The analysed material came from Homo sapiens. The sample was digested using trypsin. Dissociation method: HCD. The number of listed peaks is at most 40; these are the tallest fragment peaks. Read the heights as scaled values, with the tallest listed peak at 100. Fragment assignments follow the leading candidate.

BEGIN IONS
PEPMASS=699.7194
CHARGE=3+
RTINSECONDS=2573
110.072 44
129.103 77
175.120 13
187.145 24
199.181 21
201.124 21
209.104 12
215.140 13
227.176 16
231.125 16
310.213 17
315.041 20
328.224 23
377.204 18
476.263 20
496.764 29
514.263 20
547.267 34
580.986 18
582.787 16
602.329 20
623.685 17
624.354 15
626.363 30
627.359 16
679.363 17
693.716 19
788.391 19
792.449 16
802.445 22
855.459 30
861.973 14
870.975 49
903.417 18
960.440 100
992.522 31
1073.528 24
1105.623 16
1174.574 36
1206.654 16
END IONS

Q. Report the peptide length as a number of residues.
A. Residues: 18.

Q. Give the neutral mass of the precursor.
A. Mass (neutral) 2096.136 Da, computed as (m/z − 1.00728) × 3.

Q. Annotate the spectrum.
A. y1-H2O (129.103); y15^2+ (870.975); imm(H) (110.072); y8 (992.522); y7 (855.459); y8^2+ (496.764); y14^2+ (802.445); a2 (201.124); y4 (514.263); b4-H2O (476.263); precursor-H2O^3+ (693.716); y15^3+ (580.986); y3 (377.204); b6 (679.363); y16^3+ (623.685); y10 (1206.654); b7 (792.449); b10 (1105.623); y15-H2O^2+ (861.973)

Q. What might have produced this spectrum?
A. DLKHANIVTLHDIIHTEK, 0.99